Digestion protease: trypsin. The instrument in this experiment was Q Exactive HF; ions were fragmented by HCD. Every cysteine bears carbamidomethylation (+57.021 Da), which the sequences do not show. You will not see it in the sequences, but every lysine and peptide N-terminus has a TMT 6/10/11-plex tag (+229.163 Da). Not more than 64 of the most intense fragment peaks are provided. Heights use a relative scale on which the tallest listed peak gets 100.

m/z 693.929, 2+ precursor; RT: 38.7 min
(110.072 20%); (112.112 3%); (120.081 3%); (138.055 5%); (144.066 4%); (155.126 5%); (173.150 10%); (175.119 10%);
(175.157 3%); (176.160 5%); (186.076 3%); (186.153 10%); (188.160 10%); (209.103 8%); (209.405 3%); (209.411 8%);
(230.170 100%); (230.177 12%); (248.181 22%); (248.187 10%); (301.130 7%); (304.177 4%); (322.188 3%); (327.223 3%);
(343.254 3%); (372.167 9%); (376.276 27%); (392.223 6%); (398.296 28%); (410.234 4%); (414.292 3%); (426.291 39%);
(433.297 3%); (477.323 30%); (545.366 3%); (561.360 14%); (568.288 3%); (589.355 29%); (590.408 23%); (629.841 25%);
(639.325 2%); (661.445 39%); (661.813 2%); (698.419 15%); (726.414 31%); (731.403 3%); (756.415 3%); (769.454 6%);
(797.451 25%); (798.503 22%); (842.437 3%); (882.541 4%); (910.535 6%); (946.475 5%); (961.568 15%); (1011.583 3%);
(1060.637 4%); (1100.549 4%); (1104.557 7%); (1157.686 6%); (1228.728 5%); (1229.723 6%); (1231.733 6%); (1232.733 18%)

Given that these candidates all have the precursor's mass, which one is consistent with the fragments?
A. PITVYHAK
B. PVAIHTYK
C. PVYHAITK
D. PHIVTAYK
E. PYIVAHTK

Option C.

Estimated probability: 0.99
Fragment matches: 376.276 y1 | 477.323 y2 | 590.408 y3 | 661.445 y4 | 798.503 y5 | 961.568 y6 | 1060.637 y7 | 327.223 b1 | 426.291 b2 | 589.355 b3 | 726.414 b4 | 797.451 b5 | 910.535 b6 | 1011.583 b7 | 398.296 a2 | 561.360 a3 | 698.419 a4 | 769.454 a5 | 882.541 a6 | 209.103 HA internal | 301.130 YH internal | 322.188 HAI internal | 372.167 YHA internal | 110.072 Imm-H | 230.170 cleaved tag